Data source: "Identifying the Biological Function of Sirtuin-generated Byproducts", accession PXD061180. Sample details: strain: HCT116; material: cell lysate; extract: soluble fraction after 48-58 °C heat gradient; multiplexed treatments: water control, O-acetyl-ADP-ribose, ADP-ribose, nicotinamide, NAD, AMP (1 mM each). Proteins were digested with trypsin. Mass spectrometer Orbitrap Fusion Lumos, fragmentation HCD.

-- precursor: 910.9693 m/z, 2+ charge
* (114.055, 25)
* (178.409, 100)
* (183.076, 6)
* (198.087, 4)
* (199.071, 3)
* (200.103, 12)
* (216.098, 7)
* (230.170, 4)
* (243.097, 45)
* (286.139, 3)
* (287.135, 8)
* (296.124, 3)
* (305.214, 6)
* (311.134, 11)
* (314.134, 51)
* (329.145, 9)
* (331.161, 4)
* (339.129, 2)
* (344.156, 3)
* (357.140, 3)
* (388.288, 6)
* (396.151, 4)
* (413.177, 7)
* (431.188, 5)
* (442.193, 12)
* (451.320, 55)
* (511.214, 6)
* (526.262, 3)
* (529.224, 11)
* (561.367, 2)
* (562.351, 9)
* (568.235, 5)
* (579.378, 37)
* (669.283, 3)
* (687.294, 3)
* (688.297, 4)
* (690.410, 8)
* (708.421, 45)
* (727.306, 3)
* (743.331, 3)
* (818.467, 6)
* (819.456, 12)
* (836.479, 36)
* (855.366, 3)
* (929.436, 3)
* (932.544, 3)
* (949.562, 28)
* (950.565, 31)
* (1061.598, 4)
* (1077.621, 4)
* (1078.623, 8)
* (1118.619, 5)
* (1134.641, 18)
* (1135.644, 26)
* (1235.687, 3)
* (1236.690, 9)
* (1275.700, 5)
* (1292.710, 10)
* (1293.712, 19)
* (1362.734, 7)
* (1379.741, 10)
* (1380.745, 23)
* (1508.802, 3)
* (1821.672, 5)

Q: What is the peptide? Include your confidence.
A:
* [Acetyl]-AEAQSGTGQLQEQK[TMTpro] (0.99)

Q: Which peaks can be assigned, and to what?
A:
114.055,b(1)+
198.087,int. QS-H2O
200.103,int. AQ
216.098,int. QS
243.097,b(2)+
286.139,a(3)+
287.135,int. AQS
296.124,b(3)-H2O+
305.214,tag ion
311.134,int. EAQ-H2O
314.134,b(3)+
329.145,int. EAQ
344.156,int. AQSG
442.193,b(4)+
451.320,y(1)+
511.214,b(5)-H2O+
529.224,b(5)+
561.367,y(2)-H2O+
562.351,y(2)-NH3+
568.235,b(6)-H2O+
579.378,y(2)+
669.283,b(7)-H2O+
687.294,b(7)+
690.410,y(3)-H2O+
708.421,y(3)+
818.467,y(4)-H2O+
819.456,y(4)-NH3+
836.479,y(4)+
932.544,y(5)-NH3+
949.562,y(5)+
950.565,y(5)+ isotope
1077.621,y(6)+
1134.641,y(7)+
1235.687,y(8)+
1292.710,y(9)+
1379.741,y(10)+

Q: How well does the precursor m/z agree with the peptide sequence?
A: Referenced to the computed m/z of 910.9691, the error is +0.2 ppm.